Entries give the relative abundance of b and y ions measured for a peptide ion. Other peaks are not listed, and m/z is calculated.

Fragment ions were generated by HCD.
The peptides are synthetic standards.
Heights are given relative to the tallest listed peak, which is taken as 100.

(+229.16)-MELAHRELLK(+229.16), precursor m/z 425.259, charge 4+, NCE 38
* 323.183 | 6 = b6 3+
* 342.220 | 6 = y6 3+
* 361.211 | 37 = b1
* 365.899 | 1 = y7 3+
* 366.197 | 7 = b7 3+
* 376.276 | 72 = y1
* 403.892 | 1 = b8 3+
* 406.220 | 1 = b5 2+
* 444.297 | 16 = y5 2+
* 484.271 | 9 = b6 2+
* 489.360 | 25 = y2
* 490.253 | 100 = b2
* 512.827 | 55 = y6 2+
* 548.345 | 54 = y7 2+
* 548.792 | 14 = b7 2+
* 602.444 | 5 = y3
* 603.337 | 26 = b3
* 604.887 | 8 = y8 2+
* 605.334 | 9 = b8 2+
* 669.409 | 4 = y9 2+
* 674.374 | 9 = b4
* 731.486 | 8 = y4
* 811.433 | 2 = b5

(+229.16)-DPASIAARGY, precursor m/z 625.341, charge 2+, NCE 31
* 182.081 | 2 = y1
* 239.103 | 3 = y2
* 345.197 | 62 = b1
* 395.204 | 1 = y3
* 453.246 | 2 = y9 2+
* 466.241 | 2 = y4
* 506.293 | 25 = b8 2+
* 513.287 | 3 = b3
* 534.804 | 5 = b9 2+
* 537.278 | 3 = y5
* 600.319 | 9 = b4
* 650.362 | 3 = y6
* 713.403 | 11 = b5
* 737.394 | 4 = y7
* 784.440 | 11 = b6
* 808.431 | 2 = y8
* 855.477 | 7 = b7
* 905.484 | 100 = y9

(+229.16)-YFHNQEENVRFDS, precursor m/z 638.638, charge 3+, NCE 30
* 106.050 | 6 = y1
* 339.184 | 59 = b3 2+
* 393.234 | 20 = b1
* 396.206 | 100 = b4 2+
* 460.235 | 69 = b5 2+
* 524.246 | 20 = y4
* 524.756 | 45 = b6 2+
* 540.302 | 62 = b2
* 589.277 | 15 = b7 2+
* 646.299 | 13 = b8 2+
* 677.361 | 65 = b3
* 695.833 | 9 = b9 2+
* 737.358 | 32 = y6
* 791.404 | 14 = b4
* 866.400 | 46 = y7
* 995.443 | 46 = y8
* 1123.501 | 18 = y9
* 1237.544 | 8 = y10

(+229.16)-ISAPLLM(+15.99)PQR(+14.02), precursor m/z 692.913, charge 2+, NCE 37
* 189.135 | 58 = y1
* 343.254 | 81 = b1
* 414.246 | 27 = y3
* 430.286 | 68 = b2
* 501.323 | 100 = b3
* 598.376 | 10 = b4
* 674.365 | 4 = y5
* 711.460 | 77 = b5
* 824.544 | 81 = b6
* 884.502 | 14 = y7
* 955.539 | 6 = y8
* 971.580 | 17 = b7
* 1042.571 | 18 = y9

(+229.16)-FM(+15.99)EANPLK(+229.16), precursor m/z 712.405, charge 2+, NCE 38
* 376.276 | 77 = y1
* 377.239 | 47 = b1
* 489.360 | 9 = y2
* 524.274 | 6 = b2
* 586.413 | 100 = y3
* 653.317 | 8 = b3
* 700.456 | 26 = y4
* 724.354 | 6 = b4
* 771.493 | 20 = y5
* 838.397 | 15 = b5
* 900.535 | 9 = y6
* 935.449 | 1 = b6
* 1047.571 | 2 = y7
* 1048.533 | 3 = b7

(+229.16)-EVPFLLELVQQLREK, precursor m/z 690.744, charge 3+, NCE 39
* 147.113 | 3 = y1
* 276.155 | 1 = y2
* 359.213 | 22 = b1
* 432.257 | 7 = y3
* 450.767 | 1 = y7 2+
* 458.281 | 65 = b2
* 507.309 | 4 = y8 2+
* 545.341 | 10 = y4
* 555.334 | 9 = b3
* 628.372 | 2 = y10 2+
* 673.399 | 22 = y5
* 702.402 | 100 = b4
* 801.458 | 38 = y6
* 815.486 | 92 = b5
* 900.526 | 37 = y7
* 928.570 | 16 = b6
* 1013.610 | 33 = y8
* 1057.613 | 25 = b7
* 1142.653 | 26 = y9
* 1170.697 | 6 = b8
* 1255.737 | 13 = y10
* 1368.821 | 3 = y11

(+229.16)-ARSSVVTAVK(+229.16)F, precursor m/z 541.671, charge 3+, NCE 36
* 166.086 | 13 = y1
* 229.158 | 8 = b2 2+
* 272.674 | 4 = b3 2+
* 301.207 | 2 = b1
* 316.190 | 13 = b4 2+
* 365.724 | 20 = b5 2+
* 415.258 | 32 = b6 2+
* 465.782 | 46 = b7 2+
* 501.301 | 59 = b8 2+
* 523.344 | 100 = y2
* 550.835 | 28 = b9 2+
* 622.413 | 57 = y3
* 631.372 | 5 = b4
* 693.450 | 54 = y4
* 729.464 | 9 = b10 2+
* 730.441 | 24 = b5
* 794.497 | 71 = y5
* 829.509 | 17 = b6
* 893.566 | 18 = y6
* 930.557 | 10 = b7
* 992.634 | 4 = y7
* 1001.594 | 28 = b8
* 1079.666 | 3 = y8
* 1100.662 | 17 = b9
* 1166.698 | 3 = y9

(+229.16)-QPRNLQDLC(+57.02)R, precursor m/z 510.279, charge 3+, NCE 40
* 175.119 | 43 = y1
* 306.195 | 10 = b3 2+
* 335.150 | 8 = y2
* 358.229 | 47 = b1
* 363.216 | 8 = b4 2+
* 419.758 | 6 = b5 2+
* 448.234 | 47 = y3
* 455.282 | 3 = b2
* 483.788 | 12 = b6 2+
* 541.301 | 100 = b7 2+
* 563.261 | 19 = y4
* 586.304 | 16 = y9 2+
* 597.843 | 10 = b8 2+
* 611.383 | 2 = b3
* 677.859 | 7 = b9 2+
* 691.319 | 13 = y5
* 804.403 | 7 = y6
* 918.446 | 6 = y7
* 1081.595 | 2 = b7

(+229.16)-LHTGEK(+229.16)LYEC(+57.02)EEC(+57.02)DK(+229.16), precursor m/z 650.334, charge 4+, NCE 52
* 240.660 | 41 = b2 2+
* 291.184 | 19 = b3 2+
* 319.695 | 25 = b4 2+
* 343.254 | 100 = b1
* 375.566 | 28 = b6 3+
* 376.276 | 90 = y1
* 384.216 | 27 = b5 2+
* 413.260 | 3 = b7 3+
* 480.313 | 54 = b2
* 491.303 | 44 = y2
* 562.845 | 27 = b6 2+
* 581.361 | 7 = b3
* 619.387 | 7 = b7 2+
* 638.382 | 8 = b4
* 651.333 | 21 = y3
* 700.919 | 3 = b8 2+
* 767.425 | 12 = b5
* 780.376 | 6 = y4

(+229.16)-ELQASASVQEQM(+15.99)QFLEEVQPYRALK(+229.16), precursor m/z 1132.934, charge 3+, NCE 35
* 359.213 | 41 = b1
* 376.276 | 100 = y1
* 472.297 | 27 = b2
* 488.811 | 12 = y6 2+
* 489.360 | 4 = y2
* 552.840 | 10 = y7 2+
* 560.397 | 6 = y3
* 600.355 | 55 = b3
* 602.374 | 18 = y8 2+
* 666.896 | 12 = y9 2+
* 671.393 | 33 = b4
* 758.425 | 31 = b5
* 787.959 | 10 = y11 2+
* 829.462 | 35 = b6
* 861.493 | 16 = y12 2+
* 916.494 | 39 = b7
* 925.522 | 10 = y13 2+
* 976.614 | 39 = y6
* 1015.562 | 29 = b8
* 1104.673 | 16 = y7
* 1127.591 | 20 = y16 2+
* 1143.621 | 27 = b9
* 1203.741 | 16 = y8
* 1272.663 | 24 = b10
* 1332.784 | 22 = y9
* 1400.722 | 14 = b11
* 1461.826 | 18 = y10
* 1574.910 | 10 = y11